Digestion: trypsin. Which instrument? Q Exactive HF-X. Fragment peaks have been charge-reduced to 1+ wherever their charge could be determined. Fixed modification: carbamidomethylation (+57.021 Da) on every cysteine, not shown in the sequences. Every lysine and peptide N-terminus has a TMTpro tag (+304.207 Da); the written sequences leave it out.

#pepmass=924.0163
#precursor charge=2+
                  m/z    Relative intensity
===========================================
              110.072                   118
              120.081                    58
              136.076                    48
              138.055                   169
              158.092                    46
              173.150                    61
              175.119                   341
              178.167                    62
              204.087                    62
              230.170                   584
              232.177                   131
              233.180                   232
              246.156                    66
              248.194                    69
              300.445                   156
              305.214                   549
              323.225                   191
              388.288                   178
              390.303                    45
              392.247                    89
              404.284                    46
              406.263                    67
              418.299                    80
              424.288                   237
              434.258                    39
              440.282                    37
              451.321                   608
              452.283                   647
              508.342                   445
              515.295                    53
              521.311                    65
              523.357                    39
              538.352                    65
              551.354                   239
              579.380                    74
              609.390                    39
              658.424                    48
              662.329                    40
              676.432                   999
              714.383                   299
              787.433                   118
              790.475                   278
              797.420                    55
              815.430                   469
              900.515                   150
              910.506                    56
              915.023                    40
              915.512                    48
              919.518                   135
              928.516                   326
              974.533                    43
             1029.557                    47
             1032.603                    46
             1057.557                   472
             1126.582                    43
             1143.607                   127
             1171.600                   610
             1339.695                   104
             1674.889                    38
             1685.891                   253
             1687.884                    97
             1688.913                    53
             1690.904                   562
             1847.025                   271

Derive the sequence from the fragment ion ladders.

Precursor m/z = 924.0163, charge = 2+, neutral mass = 1846.018 Da.

From a start of water plus a proton (19.018), the y ions read from the C-terminal end:
y1 451.321: +432.303 = K(+304.21)
y2 508.342: +57.021 = G
y3 579.380: +71.038 = A
y4 676.432: +97.052 = P
y5 790.475: +114.043 = N
y6 919.518: +129.043 = E
y7 1032.603: +113.085 = L/I
What remains between the final y ion and the whole peptide (MH+)? 814.42 = a gap that this step does not resolve

b-ion series, N-terminus onward, starting at 1.007 (a proton):
b1 452.283: +451.276 = F with the terminal +304.21
b2 551.354: +99.071 = V
b3 714.383: +163.029 = M(+31.99)
b4 815.430: +101.047 = T
b5 928.516: +113.086 = L/I
b6 1057.557: +129.041 = E
b7 1171.600: +114.043 = N
b9 1339.695: +168.095 = tentatively A + P, order unknown
Spacing between the final b ion and MH+ minus water: 489.32 = tentatively G + K(+304.21), order unknown

With a calculated mass of 1846.016 Da, FVM[Dioxidation]TIENPAGK is the matched peptide. The steps do not tell L from I, so the letters chosen there are not shown by the ladders.

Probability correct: 90%
Ions assigned: [(120.081, "imm F"), (305.214, "cleaved tag"), (424.288, "a1"), (451.321, "y1"), (452.283, "b1"), (508.342, "y2"), (523.357, "a2"), (551.354, "b2"), (579.380, "y3"), (658.424, "y4-H2O"), (676.432, "y4"), (714.383, "b3"), (787.433, "a4"), (790.475, "y5"), (797.420, "b4-H2O"), (815.430, "b4"), (900.515, "a5"), (910.506, "b5-H2O"), (915.512, "parent-NH3^2"), (919.518, "y6"), (928.516, "b5"), (1029.557, "a6"), (1032.603, "y7"), (1057.557, "b6"), (1143.607, "a7"), (1171.600, "b7"), (1339.695, "b9"), (1847.025, "parent")]